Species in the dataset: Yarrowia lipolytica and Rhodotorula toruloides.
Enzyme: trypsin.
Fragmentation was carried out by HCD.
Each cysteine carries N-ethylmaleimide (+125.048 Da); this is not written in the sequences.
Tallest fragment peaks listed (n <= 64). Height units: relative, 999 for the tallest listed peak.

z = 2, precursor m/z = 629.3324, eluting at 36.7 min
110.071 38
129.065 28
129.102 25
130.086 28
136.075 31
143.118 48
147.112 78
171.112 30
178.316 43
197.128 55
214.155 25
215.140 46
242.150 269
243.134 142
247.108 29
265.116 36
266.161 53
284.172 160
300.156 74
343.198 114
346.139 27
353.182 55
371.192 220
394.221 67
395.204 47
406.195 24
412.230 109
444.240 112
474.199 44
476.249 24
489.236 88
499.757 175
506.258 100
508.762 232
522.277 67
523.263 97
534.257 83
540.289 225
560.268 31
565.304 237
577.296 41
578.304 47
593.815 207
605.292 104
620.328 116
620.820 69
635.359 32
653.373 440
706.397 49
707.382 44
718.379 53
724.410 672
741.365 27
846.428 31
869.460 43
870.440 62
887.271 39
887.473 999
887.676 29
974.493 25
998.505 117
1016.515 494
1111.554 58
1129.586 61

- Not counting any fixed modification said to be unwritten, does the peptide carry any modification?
  Negative.

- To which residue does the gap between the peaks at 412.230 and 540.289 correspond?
  Difference 128.059, in line with glutamine (Q) (residue mass 128.059).

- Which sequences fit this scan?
  1. AGLEYALQQHK (secure, 99%)

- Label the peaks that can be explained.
  y1 +K	147.112
y2 +H	284.172
y3 +Q	412.230
y4 +Q	540.289
y5 +L	653.373
y6 +A	724.410
y7 +Y	887.473
y7++	444.240
y8 +E	1016.515
y8++	508.762
y9++ +L	565.304
y10++ +G	593.815
b2 +AG	129.065
b3 +L	242.150
b4 +E	371.192
b5 +Y	534.257
b6 +A	605.292
b7 +L	718.379
b8 +Q	846.428
b9 +Q	974.493
b10 +H	1111.554
y1-H2O	129.102
y1-NH3	130.086
y2-H2O	266.161
y3-H2O	394.221
y3-NH3	395.204
y4-H2O	522.277
y4-NH3	523.263
y6-NH3	707.382
y7-NH3	870.440
y8-H2O	998.505
y8-H2O++	499.757
b4-H2O	353.182
a3	214.155
a4	343.198
a5	506.258
a6	577.296
p-H2O++	620.328
p-NH3++	620.820
internal GL-CO	143.118
internal GL	171.112
internal LE-CO	215.140
internal LE	243.134
internal GLE	300.156
internal LEY	406.195
internal YALQ	476.249
immonium H	110.071
immonium Y	136.075